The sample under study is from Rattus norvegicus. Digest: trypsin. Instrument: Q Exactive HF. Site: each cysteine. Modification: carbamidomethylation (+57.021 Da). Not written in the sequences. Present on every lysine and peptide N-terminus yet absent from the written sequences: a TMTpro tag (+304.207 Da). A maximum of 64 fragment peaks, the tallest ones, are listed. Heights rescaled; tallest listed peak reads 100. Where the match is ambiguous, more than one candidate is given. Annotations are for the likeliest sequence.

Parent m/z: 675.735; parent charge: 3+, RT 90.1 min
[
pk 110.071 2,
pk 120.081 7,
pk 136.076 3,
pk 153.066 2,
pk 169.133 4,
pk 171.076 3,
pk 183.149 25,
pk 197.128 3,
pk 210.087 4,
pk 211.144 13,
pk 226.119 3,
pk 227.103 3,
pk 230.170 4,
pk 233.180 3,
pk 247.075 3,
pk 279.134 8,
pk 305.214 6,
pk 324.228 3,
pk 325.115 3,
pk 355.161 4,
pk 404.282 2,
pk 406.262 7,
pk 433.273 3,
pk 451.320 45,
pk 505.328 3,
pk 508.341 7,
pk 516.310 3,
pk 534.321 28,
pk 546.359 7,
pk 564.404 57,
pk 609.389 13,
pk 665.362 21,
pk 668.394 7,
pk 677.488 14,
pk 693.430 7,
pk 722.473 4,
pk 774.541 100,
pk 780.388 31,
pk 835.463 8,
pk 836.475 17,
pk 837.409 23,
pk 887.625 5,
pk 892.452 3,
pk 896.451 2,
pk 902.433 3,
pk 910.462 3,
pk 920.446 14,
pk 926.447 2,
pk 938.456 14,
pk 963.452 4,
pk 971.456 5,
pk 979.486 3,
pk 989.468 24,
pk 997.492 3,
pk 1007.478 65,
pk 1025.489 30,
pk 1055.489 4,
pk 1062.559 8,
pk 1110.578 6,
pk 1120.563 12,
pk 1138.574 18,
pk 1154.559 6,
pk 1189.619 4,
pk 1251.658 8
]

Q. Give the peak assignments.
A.
183.149 → int LP-CO
211.144 → int LP
247.075 → int MD
305.214 → whole tag
324.228 → int LLP
406.262 → b(1)
451.320 → y(1)
516.310 → b(2)-H2O
534.321 → b(2)
564.404 → y(2)
665.362 → b(3)
677.488 → y(3)
774.541 → y(4)
780.388 → b(4)
837.409 → b(5)
887.625 → y(5)
910.462 → a(6)
920.446 → b(6)-H2O
938.456 → b(6)
997.492 → a(7)
1007.478 → b(7)-H2O
1025.489 → b(7)
1110.578 → a(8)
1120.563 → b(8)-H2O
1138.574 → b(8)
1251.658 → b(9)

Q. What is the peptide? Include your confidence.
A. TQMDGTSLLPILK [0.99]

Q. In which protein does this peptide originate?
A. N-acetylglucosamine-6-sulfatase (Gns, Q32KJ5), residues 381 to 393.

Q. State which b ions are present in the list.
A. b1, b2, b3, b4, b5, b6, b7, b8 and b9.

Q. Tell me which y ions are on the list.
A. y1, y2, y3, y4 and y5.

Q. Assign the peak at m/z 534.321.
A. The signal at m/z 534.321 corresponds to b(2), namely the first 2 residues (TQ), charge 1+.